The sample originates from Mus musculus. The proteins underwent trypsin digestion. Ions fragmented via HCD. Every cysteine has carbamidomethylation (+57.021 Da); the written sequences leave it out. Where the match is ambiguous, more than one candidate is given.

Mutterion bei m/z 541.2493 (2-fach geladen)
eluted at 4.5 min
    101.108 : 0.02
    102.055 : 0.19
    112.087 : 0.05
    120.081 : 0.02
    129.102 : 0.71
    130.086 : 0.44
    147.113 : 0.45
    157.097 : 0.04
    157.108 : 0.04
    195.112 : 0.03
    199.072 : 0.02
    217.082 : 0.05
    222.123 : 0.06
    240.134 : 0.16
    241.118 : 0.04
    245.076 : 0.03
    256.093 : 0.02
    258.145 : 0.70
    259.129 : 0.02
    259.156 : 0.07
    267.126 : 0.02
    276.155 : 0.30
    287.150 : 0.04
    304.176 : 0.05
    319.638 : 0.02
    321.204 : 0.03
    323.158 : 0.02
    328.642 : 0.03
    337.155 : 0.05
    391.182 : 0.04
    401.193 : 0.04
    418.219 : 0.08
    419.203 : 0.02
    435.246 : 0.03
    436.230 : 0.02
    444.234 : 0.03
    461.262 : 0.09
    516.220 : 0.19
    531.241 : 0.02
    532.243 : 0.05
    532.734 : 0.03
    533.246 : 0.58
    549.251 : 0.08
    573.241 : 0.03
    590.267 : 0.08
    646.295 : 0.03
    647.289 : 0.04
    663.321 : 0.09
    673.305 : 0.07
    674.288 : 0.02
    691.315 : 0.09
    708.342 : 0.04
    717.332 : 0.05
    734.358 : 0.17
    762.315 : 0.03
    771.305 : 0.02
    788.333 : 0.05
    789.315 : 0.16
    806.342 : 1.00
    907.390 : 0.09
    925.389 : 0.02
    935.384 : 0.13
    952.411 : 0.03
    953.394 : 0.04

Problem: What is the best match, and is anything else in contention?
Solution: RFNDGTDEK
Match probability: 99%

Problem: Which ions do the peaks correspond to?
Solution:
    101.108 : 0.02 [imm. K]
    102.055 : 0.19 [imm. E]
    112.087 : 0.05 [imm. R-NH3]
    120.081 : 0.02 [imm. F]
    129.102 : 0.71 [y1-H2O]
    130.086 : 0.44 [y1-NH3]
    147.113 : 0.45 [y1]
    157.097 : 0.04 [?]
    157.108 : 0.04 [?]
    195.112 : 0.03 [?]
    199.072 : 0.02 [TD-H2O internal]
    217.082 : 0.05 [TD internal]
    222.123 : 0.06 [?]
    240.134 : 0.16 [?]
    241.118 : 0.04 [?]
    245.076 : 0.03 [DE internal]
    256.093 : 0.02 [?]
    258.145 : 0.70 [y2-H2O]
    259.129 : 0.02 [y2-NH3]
    259.156 : 0.07 [?]
    267.126 : 0.02 [b4++]
    276.155 : 0.30 [y2]
    287.150 : 0.04 [b2-NH3]
    304.176 : 0.05 [b2]
    319.638 : 0.02 [?]
    321.204 : 0.03 [?]
    323.158 : 0.02 [?]
    328.642 : 0.03 [?]
    337.155 : 0.05 [b6-H2O++]
    391.182 : 0.04 [y3]
    401.193 : 0.04 [b3-NH3]
    418.219 : 0.08 [b3]
    419.203 : 0.02 [?]
    435.246 : 0.03 [?]
    436.230 : 0.02 [?]
    444.234 : 0.03 [?]
    461.262 : 0.09 [?]
    516.220 : 0.19 [b4-NH3]
    531.241 : 0.02 [y5-H2O]
    532.243 : 0.05 [prec-H2O++]
    532.734 : 0.03 [prec-NH3++]
    533.246 : 0.58 [b4]
    549.251 : 0.08 [y5]
    573.241 : 0.03 [b5-NH3]
    590.267 : 0.08 [b5]
    646.295 : 0.03 [?]
    647.289 : 0.04 [?]
    663.321 : 0.09 [a6]
    673.305 : 0.07 [b6-H2O]
    674.288 : 0.02 [b6-NH3]
    691.315 : 0.09 [b6]
    708.342 : 0.04 [?]
    717.332 : 0.05 [?]
    734.358 : 0.17 [?]
    762.315 : 0.03 [?]
    771.305 : 0.02 [?]
    788.333 : 0.05 [b7-H2O]
    789.315 : 0.16 [b7-NH3]
    806.342 : 1.00 [b7]
    907.390 : 0.09 [a8]
    925.389 : 0.02 [y8]
    935.384 : 0.13 [b8]
    952.411 : 0.03 [?]
    953.394 : 0.04 [?]

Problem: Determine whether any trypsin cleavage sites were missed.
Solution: Yes, 1; the enzyme did not cut after R1.

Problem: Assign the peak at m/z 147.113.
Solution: m/z 147.113 is assigned as y1, that is, the last residue (K), charge 1+.

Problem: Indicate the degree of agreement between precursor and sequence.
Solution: Theory gives m/z 541.2491; the error is then +0.4 ppm.

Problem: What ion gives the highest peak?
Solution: m/z 806.342 is labelled b7, which refers to the first 7 residues (RFNDGTD), charge 1+.